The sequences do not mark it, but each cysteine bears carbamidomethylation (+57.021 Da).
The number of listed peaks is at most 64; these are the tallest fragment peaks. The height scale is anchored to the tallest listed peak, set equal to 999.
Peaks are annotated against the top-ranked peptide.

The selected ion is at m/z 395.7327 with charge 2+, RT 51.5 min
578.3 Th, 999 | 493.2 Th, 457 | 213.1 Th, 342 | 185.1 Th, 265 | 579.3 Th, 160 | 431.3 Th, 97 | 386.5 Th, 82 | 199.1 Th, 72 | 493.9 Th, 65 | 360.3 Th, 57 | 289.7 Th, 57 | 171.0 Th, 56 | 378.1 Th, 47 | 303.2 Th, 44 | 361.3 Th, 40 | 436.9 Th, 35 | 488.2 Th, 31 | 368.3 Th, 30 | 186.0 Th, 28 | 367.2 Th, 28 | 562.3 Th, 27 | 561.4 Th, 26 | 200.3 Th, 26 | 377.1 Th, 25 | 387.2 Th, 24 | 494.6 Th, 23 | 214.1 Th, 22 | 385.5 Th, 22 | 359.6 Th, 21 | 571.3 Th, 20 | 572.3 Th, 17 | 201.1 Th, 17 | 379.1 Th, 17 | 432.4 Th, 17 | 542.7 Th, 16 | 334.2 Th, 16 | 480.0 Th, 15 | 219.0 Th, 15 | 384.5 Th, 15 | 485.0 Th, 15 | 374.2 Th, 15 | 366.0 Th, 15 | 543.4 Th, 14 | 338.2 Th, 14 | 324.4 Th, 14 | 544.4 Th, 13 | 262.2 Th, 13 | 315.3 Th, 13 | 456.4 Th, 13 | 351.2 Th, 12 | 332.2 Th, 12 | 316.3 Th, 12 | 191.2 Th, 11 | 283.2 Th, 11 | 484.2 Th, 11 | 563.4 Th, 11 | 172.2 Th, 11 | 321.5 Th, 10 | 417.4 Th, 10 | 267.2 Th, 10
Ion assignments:
303.2	y_3
431.3	y_5
578.3	y_6
289.7	y_6²⁺
213.1	b_2
360.3	b_3
488.2	b_5
561.4	y_6-NH3
185.1	a_2
386.5	p-H2O²⁺
432.4	y_5 M+1
579.3	y_6 M+1
Leading candidate: LVFGAGAR, 98%
Share of listed intensity explained: 60%
Precursor neutral mass: 789.451 Da
Residues whose order the peaks leave open: L1-V2, G4-A5, G6-R8

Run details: The sample is from Myxococcus xanthus DK 1622. Conditions of this sample: strain: DK1622; material: colony cells from interaction zone; medium: CTT agar (1.5%); pairing: wild type with wild type (non-boundary); genotype: wild type. Protein cleavage by trypsin. Instrument used: LTQ Orbitrap Velos. Fragmentation used: CID. Fragments were measured at unit resolution, so match them within 0.5 m/z.